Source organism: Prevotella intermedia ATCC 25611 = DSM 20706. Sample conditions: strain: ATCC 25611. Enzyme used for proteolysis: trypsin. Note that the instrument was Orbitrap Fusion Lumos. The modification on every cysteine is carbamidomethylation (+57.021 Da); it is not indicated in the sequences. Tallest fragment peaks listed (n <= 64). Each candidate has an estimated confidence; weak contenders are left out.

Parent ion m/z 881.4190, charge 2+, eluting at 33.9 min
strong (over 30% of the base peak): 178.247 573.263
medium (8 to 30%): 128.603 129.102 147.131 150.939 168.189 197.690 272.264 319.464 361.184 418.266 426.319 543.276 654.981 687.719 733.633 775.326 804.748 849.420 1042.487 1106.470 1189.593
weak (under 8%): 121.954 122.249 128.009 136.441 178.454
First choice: KLDADILM(+15.99)ASDPDADR
Reliability: 0.90
Mods: oxidation on M8
Theoretical neutral mass: 1760.8251 Da
Precursor error: -0.9 ppm
Fragment assignments: 361.184: y3; 543.276: b5; 573.263: y5; 775.326: y7; 849.420: precursor-64^2+; 1042.487: y10-64; 1106.470: y10; 1189.593: b11